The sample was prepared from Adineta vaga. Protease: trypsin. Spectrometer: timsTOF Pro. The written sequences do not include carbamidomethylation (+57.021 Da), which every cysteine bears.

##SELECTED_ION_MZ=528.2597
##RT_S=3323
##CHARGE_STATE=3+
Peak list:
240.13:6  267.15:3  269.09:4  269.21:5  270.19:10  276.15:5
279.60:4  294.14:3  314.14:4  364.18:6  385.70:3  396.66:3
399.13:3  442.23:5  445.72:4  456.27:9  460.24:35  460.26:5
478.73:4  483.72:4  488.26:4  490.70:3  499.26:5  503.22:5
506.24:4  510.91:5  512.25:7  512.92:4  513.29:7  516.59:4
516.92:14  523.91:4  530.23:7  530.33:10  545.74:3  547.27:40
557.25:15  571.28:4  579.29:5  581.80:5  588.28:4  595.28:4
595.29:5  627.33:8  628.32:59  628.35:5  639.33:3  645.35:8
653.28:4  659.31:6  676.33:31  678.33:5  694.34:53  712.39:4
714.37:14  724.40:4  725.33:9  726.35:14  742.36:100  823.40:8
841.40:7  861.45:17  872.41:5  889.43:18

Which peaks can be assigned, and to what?
* 742.36 = b6
* 628.32 = b5
* 694.34 = y6
* 547.27 = y5
* 460.24 = y4
* 676.33 = y6-18
* 889.43 = b7
* 714.37 = a6
* 270.19 = b2
* 456.27 = b3
* 725.33 = b6-17
* 823.40 = y7-18
* 513.29 = b4
* 841.40 = y7
* 276.15 = y2
* 872.41 = b7-17
* 442.23 = y4-18
* 314.14 = internal PSE

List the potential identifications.
RLWGDNFFSPSEK - firm

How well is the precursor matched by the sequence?
Theoretical m/z = 528.2598, thus error = -0.2 ppm.

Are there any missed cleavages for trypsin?
Cleavage did not occur after R1; the total is 1.